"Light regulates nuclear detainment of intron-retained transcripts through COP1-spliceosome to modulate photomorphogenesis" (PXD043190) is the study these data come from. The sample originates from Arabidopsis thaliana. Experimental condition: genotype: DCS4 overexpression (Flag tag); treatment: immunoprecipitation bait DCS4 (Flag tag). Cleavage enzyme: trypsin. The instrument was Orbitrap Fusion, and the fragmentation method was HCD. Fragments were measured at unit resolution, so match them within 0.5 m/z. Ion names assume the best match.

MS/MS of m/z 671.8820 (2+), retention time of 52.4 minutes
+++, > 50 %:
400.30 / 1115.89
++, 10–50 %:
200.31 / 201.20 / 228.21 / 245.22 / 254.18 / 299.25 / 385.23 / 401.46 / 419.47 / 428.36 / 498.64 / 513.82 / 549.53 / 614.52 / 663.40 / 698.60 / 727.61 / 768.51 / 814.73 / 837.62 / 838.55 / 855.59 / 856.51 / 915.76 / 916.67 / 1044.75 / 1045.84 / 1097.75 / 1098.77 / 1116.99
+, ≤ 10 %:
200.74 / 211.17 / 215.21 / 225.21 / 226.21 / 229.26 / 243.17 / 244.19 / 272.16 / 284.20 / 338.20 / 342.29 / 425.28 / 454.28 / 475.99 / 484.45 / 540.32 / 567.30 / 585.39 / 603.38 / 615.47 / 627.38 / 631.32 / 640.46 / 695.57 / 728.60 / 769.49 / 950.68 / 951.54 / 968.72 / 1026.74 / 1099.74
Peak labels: 400.30 (y4), 614.52 (y6 +TI), 727.61 (y7 +L), 814.73 (y8 +S), 915.76 (y9 +T), 1044.75 (y10 +E), 1115.89 (y11 +A), 228.21 (b2 +NI), 299.25 (b3 +A), 428.36 (b4 +E), 1097.75 (b11), 1026.74 (y10-H2O), 211.17 (b2-NH3), 200.31 (a2), 401.46 (y4 isotope), 615.47 (y6 isotope), 728.60 (y7 isotope), 916.67 (y9 isotope), 1045.84 (y10 isotope), 1116.99 (y11 isotope)
Possible sequences:
  NIAETSLTIPGVK - very high, 99%
Monoisotopic mass: 1341.7504 Da | Intensity explained: 53% | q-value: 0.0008 | Precursor neutral mass: 1341.749 Da | Peptide ends: one end was not made by the enzyme | Order not fixed by the main ion series: N1-I2, T8-I9, P10-G11, V12-K13